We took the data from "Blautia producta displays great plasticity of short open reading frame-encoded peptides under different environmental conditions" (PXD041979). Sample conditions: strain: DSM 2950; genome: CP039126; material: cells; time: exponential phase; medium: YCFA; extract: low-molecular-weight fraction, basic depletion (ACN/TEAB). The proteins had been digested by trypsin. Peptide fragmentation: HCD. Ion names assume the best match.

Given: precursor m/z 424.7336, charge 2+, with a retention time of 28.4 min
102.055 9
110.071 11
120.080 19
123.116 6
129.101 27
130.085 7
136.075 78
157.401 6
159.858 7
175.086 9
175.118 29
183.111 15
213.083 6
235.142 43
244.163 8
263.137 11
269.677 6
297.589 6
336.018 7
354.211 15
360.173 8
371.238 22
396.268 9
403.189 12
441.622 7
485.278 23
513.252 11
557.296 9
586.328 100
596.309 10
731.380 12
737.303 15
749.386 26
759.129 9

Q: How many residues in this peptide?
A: 7 residues long.

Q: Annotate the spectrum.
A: y1 +R = 175.12, y3 +PV = 371.24, y4 +N = 485.28, y5 +T = 586.33, y6 +Y = 749.39, b2 +VY = 263.14, y3-NH3 = 354.21, y6-H2O = 731.38, a2 = 235.14, Y immonium = 136.08

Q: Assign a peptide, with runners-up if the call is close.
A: VYTNPVR (confidence 0.99)

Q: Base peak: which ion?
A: The ion observed at m/z 586.328 is y5. It represents the last 5 residues (TNPVR), charge 1+.

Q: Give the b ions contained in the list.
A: b2.

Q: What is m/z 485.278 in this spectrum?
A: The ion y4 accounts for m/z 485.278: the last 4 residues (NPVR), charge 1+.

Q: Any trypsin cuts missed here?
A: The peptide contains none.